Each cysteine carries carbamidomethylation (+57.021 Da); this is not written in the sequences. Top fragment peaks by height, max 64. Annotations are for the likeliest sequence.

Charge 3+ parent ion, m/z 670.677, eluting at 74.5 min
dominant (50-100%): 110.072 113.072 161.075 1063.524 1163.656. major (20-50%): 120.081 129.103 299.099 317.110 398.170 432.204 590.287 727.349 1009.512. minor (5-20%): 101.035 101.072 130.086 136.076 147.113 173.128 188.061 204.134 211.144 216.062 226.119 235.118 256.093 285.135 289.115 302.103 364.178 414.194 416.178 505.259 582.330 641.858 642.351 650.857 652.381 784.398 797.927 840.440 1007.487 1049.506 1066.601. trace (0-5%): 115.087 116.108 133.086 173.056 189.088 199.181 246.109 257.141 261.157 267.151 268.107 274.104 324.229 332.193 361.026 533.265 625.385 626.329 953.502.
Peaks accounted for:
101.035 b1
101.072 imm(Q)
110.072 imm(H)
120.081 imm(F)
129.103 y1-H2O
130.086 y1-NH3
147.113 y1
211.144 internal PL
216.062 b2
235.118 internal HP
257.141 internal FH-CO
261.157 y2
285.135 internal FH
289.115 a3
299.099 b3-H2O
317.110 b3
324.229 internal PLL
364.178 y7++
398.170 b4-H2O
416.178 b4
432.204 internal FFH
533.265 y5
582.330 y11++
590.287 y6
641.858 y12-H2O++
642.351 b11++
650.857 y12++
727.349 y7
797.927 y14++
840.440 y8
1066.601 y10
1163.656 y11
Top hit: (carb)-GDTVFFHPLLIHGSGQNK 0.99
Chemical formula: C91H136N26O26; Bonds covered: 13 of 17; Taxon: Homo sapiens; Precursor neutral mass: 2009.009 Da; Order not shown by the fragments: S14-Q16

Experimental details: In terms of species, the sample is from Homo sapiens. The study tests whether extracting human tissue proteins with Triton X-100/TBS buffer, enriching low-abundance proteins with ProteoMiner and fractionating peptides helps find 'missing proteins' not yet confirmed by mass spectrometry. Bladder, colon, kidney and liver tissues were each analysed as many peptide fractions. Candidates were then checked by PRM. The sample: material: liver tissue; method: LC-MS/MS, Q Exactive HF. The digestion used trypsin. Fragmentation was done with HCD.